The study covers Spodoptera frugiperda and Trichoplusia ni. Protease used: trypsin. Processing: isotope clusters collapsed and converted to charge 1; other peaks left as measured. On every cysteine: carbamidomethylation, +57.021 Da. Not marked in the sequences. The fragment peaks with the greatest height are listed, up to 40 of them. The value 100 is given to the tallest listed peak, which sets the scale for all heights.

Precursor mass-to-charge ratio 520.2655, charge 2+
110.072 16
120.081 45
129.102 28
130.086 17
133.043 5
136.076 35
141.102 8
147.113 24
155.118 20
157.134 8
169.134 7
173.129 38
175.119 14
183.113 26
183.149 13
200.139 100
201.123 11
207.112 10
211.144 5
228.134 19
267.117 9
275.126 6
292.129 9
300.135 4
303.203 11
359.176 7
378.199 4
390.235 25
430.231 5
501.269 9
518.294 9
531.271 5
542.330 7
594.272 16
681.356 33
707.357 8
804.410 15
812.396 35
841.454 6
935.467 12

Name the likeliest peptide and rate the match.
NLMYQSGVK
Reliability: 0.99

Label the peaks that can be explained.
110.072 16 unknown
120.081 45 unknown
129.102 28 y1-18
130.086 17 y1-17
133.043 5 unknown
136.076 35 immonium Y
141.102 8 unknown
147.113 24 y1
155.118 20 unknown
157.134 8 unknown
169.134 7 unknown
173.129 38 unknown
175.119 14 unknown
183.113 26 unknown
183.149 13 unknown
200.139 100 a2
201.123 11 unknown
207.112 10 unknown
211.144 5 unknown
228.134 19 b2
267.117 9 unknown
275.126 6 unknown
292.129 9 internal YQ
300.135 4 unknown
303.203 11 y3
359.176 7 b3
378.199 4 unknown
390.235 25 y4
430.231 5 unknown
501.269 9 y5-17
518.294 9 y5
531.271 5 unknown
542.330 7 unknown
594.272 16 unknown
681.356 33 y6
707.357 8 unknown
804.410 15 unknown
812.396 35 y7
841.454 6 unknown
935.467 12 unknown

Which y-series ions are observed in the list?
y1, y3, y4, y5, y6 and y7.

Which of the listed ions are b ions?
b2 and b3.

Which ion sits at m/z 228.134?
At m/z 228.134 the ion is b2, which denotes the first 2 residues (NL), charge 1+.

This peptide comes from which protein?
SFRICE_017517 (SFRICE_017517, A0A2H1X1Y9, Spodoptera frugiperda), residues 303 to 311; it is shared, with other genes numbering 1.